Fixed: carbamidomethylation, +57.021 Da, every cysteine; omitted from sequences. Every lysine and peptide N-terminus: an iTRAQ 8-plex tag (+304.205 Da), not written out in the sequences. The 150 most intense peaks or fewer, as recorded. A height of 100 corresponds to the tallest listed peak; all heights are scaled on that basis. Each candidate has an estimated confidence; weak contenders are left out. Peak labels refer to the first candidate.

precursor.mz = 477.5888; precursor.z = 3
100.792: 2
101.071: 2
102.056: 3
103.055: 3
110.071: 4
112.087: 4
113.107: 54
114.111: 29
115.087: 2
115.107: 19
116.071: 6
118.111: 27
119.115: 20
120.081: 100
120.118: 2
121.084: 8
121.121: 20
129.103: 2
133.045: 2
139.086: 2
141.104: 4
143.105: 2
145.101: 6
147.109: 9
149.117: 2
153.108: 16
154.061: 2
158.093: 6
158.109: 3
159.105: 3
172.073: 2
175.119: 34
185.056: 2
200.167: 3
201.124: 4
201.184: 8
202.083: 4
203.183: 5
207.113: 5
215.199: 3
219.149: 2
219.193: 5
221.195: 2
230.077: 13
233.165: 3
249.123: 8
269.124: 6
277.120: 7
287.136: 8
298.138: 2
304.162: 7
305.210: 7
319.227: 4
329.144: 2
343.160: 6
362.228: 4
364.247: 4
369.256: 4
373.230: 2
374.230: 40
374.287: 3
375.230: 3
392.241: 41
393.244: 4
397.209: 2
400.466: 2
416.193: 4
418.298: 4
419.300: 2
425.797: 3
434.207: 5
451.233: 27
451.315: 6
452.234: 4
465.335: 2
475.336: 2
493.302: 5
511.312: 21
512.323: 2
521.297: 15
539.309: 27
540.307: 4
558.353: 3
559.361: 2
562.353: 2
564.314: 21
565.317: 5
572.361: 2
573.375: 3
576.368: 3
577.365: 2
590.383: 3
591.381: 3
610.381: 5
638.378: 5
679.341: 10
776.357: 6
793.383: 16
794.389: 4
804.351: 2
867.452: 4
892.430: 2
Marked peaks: 175.119 y1, 304.162 y2, 451.233 y3, 564.314 y4, 679.341 y5, 793.383 y6, 392.241 b1, 539.309 b2, 638.378 b3, 867.452 b5, 158.093 y1-NH3, 287.136 y2-NH3, 434.207 y3-NH3, 776.357 y6-NH3, 521.297 b2-H2O, 364.247 a1, 511.312 a2, 610.381 a3, 202.083 int ND-CO, 230.077 int ND, 249.123 int FE-CO, 277.120 int FE, 329.144 int VND, 343.160 int NDI, 102.056 Imm-E, 112.087 Imm-R-NH3, 305.210 tag ion, 113.107 reporter, 114.111 reporter, 115.107 reporter, 118.111 reporter, 119.115 reporter, 120.118 reporter, 121.121 reporter, 393.244 b1 iso1, 452.234 y3 iso1, 540.307 b2 iso1, 565.317 y4 iso1, 794.389 y6 iso1
Ranked matches: {"SFVNDIFER": "70%", "SFVNDLFER": "25%"}
Mass alone cannot separate the I and L versions.
Neutral mass: 1429.745 Da

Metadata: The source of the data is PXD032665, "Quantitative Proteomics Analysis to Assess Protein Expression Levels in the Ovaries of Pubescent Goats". Sample source (organism): Capra hircus. The digest was prepared with trypsin. Source instrument: Q Exactive HF.